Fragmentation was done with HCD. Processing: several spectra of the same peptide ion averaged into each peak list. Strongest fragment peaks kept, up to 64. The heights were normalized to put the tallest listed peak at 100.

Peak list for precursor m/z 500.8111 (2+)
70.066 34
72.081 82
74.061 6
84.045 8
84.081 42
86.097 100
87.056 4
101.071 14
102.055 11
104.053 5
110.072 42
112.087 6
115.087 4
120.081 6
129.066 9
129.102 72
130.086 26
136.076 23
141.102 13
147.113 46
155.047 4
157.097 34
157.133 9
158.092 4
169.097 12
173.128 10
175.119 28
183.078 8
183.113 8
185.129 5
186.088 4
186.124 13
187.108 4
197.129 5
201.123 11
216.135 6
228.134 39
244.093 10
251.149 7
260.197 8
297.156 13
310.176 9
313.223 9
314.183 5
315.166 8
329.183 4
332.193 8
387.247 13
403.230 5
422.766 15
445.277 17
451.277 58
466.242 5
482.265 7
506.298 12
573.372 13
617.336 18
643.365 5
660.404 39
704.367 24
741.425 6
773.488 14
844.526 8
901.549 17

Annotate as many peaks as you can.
[(72.081, "imm. V"), (84.045, "imm. Q-NH3"), (84.081, "imm. K-NH3"), (86.097, "imm. L/I"), (101.071, "imm. Q"), (129.066, "internal GA"), (129.102, "a2"), (130.086, "y1-NH3"), (147.113, "y1"), (157.097, "b2"), (157.133, "internal AL-CO"), (158.092, "internal GQ-CO"), (173.128, "internal LS-CO"), (183.113, "internal LS-H2O"), (185.129, "internal AL"), (186.088, "internal GQ"), (186.124, "internal KG"), (201.123, "internal LS"), (216.135, "internal SK"), (228.134, "b3"), (260.197, "y2"), (314.183, "internal KGQ"), (329.183, "internal GALS"), (387.247, "y7^2"), (422.766, "y8^2"), (445.277, "y4"), (451.277, "y9^2"), (573.372, "y5"), (660.404, "y6"), (741.425, "b8"), (773.488, "y7"), (844.526, "y8"), (901.549, "y9")]

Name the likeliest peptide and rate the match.
1) VGALSKGQLK (confident)